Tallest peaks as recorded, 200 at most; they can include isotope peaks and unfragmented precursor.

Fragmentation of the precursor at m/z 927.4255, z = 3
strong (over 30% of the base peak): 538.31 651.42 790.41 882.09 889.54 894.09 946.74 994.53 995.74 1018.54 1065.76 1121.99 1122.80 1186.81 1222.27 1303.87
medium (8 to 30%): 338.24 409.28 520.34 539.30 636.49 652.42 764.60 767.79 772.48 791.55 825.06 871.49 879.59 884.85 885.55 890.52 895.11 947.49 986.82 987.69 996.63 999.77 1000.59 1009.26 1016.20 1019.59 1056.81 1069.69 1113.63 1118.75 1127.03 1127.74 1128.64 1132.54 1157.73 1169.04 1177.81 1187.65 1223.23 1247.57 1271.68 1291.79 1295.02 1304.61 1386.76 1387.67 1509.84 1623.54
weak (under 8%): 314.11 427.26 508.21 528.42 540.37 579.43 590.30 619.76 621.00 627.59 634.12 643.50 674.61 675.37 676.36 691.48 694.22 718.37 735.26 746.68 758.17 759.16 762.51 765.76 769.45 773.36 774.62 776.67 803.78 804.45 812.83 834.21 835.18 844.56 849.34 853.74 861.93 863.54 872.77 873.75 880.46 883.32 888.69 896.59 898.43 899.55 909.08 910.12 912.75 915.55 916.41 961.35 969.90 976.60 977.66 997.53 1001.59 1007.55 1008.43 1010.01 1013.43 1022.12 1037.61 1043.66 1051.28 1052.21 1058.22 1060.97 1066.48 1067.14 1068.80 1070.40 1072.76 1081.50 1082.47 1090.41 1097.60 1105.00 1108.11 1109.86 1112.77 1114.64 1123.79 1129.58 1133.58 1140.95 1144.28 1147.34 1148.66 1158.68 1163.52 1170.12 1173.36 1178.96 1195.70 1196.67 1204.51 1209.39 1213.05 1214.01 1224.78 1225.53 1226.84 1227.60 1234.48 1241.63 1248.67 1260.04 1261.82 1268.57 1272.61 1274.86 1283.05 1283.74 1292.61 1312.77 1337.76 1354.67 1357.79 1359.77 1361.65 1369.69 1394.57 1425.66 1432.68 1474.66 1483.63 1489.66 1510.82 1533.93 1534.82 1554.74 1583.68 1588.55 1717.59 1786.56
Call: VVDLTDFVENDFDNYDDIIEAYR, probability 99%
Modified residues: none
Share of listed intensity explained: 59%
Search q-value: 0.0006
Protein: Multiple sugar transport system substrate-binding protein (SAMN02745229_01938, A0A1M5Z3V3)
Residues: 144-166
Taxon: Butyrivibrio fibrisolvens
Residues whose order the peaks leave open: D3-L4
Ions assigned: y2 (338.24) | y3 (409.28) | b4 (427.26) | y4-H2O (520.34) | b5 (528.42) | y4 (538.31) | y4 M+1 (539.30) | y10 2+ (636.49) | y5 (651.42) | y5 M+1 (652.42) | y6 (764.60) | y6 M+1 (765.76) | y12 2+ (767.79) | b7-H2O (772.48) | b7-H2O M+1 (773.36) | b7 (790.41) | b7 M+1 (791.55) | y13 2+ (825.06) | b8-H2O (871.49) | y7 (879.59) | y7 M+1 (880.46) | y14 2+ (882.09) | b8 (889.54) | b8 M+1 (890.52) | b15 2+ (894.09) | y15 2+ (946.74) | y8 (994.53) | b17 2+ (1009.26) | b9 (1018.54) | b9 M+1 (1019.59) | b18 2+ (1065.76) | y17 2+ (1069.69) | b19 2+ (1121.99) | y18 2+ (1127.03) | b10 (1132.54) | b10 M+1 (1133.58) | y9 (1157.73) | y9 M+1 (1158.68) | y19 2+ or b20-H2O 2+ (1177.81) | b20 2+ (1186.81) | b21 2+ (1222.27) | b11 (1247.57) | b11 M+1 (1248.67) | y10 (1271.68) | y10 M+1 (1272.61) | y21 2+ (1291.79) | b22 2+ (1303.87) | y11 (1386.76) | y11 M+1 (1387.67) | b13 (1509.84) | b13 M+1 (1510.82)

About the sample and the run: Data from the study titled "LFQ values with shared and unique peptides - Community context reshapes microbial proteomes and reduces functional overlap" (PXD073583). The sample: medium: YCFA medium. Protease for the digest: trypsin. The technique used to fragment the peptides was CID. Expect fragment mass errors of up to 0.5 m/z.